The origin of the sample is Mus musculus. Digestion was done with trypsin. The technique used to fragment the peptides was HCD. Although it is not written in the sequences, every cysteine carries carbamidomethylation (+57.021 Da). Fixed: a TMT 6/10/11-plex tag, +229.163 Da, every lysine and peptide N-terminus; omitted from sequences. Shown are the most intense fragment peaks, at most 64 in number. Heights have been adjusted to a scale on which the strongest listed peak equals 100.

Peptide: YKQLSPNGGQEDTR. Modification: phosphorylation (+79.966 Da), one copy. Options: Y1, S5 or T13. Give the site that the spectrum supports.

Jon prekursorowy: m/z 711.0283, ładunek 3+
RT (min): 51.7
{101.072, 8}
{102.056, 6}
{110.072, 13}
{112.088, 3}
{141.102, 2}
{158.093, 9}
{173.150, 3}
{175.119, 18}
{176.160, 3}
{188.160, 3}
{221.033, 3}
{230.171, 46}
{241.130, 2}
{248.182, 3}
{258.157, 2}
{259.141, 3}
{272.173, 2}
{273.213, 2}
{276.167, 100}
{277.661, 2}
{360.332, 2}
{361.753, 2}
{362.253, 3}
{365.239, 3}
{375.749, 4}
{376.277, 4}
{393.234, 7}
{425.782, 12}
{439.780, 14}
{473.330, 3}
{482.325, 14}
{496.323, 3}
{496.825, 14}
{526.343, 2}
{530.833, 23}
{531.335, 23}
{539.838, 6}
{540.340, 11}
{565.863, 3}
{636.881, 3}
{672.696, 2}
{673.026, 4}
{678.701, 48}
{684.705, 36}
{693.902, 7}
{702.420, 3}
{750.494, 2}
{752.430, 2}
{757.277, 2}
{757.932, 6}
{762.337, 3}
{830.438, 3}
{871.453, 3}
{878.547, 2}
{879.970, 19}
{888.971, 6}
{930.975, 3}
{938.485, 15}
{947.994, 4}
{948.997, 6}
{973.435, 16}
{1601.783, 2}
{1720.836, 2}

The ion evidence from b2^2+ at 375.749, b1 at 393.234 and b3^2+ at 439.780 matches a modified S5 and not a modification on Y1. Placement on S5 fits y2 at 276.167, y7 at 762.337 and y9 at 973.435; placement on T13 does not. S5 is the site: YKQLS[+79.9663]PNGGQEDTR.

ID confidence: 0.99
Fragment assignments: 276.167 (y2); 230.171 (cleaved tag); 531.335 (b5-H3PO4^2+ iso1); 530.833 (b5-H3PO4^2+); 175.119 (y1); 973.435 (y9); 439.780 (b3^2+); 158.093 (y1-NH3); 101.072 (imm Q); 393.234 (b1); 102.056 (imm E); 375.749 (b2^2+); 496.323 (b4^2+); 365.239 (a1); 259.141 (y2-NH3); 762.337 (y7); 112.088 (imm R-NH3); 750.494 (b2); 878.547 (b3); 1720.836 (y13-H2O); 258.157 (y2-H2O)